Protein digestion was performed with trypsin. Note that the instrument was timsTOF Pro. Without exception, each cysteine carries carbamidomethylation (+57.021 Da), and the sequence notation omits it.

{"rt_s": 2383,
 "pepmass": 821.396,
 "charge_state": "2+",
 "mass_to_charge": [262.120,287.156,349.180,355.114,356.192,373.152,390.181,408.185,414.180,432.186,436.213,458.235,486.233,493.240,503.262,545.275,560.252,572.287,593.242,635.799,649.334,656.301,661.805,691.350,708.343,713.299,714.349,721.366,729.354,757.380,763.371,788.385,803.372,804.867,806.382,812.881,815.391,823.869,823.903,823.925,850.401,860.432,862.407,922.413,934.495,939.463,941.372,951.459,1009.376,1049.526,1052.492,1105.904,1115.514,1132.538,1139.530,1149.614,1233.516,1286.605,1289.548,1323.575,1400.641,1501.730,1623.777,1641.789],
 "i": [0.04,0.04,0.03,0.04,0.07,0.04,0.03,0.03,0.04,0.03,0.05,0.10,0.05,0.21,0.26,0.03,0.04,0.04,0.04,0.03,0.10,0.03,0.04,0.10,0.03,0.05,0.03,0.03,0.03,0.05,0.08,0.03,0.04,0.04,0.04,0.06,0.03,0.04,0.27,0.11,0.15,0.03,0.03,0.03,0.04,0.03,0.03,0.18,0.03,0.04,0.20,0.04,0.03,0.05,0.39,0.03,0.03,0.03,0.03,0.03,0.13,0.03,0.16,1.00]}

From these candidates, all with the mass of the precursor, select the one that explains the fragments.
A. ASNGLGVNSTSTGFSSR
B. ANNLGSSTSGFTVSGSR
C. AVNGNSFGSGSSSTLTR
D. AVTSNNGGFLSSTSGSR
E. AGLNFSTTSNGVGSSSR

Answer E: AGLNFSTTSNGVGSSSR. A count of matched b and y ions gives 1 for A, 0 for B, 0 for C, 0 for D and 15 for E.

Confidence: 99%
Identified fragments:
262.12: int(NF)
349.18: y(3)
356.19: b(4)
436.21: y(4)
486.23: b(5)-NH3
493.24: y(5)
503.26: b(5)
572.29: b(6)-H2O
649.33: y(7)
691.35: b(7)
757.38: y(15)^2
763.37: y(8)
812.88: precursor-NH3^2
850.40: y(9)
862.41: b(9)-NH3
951.46: y(10)
1052.49: y(11)
1132.54: b(12)-NH3
1139.53: y(12)
1286.61: y(13)
1400.64: y(14)
1641.79: precursor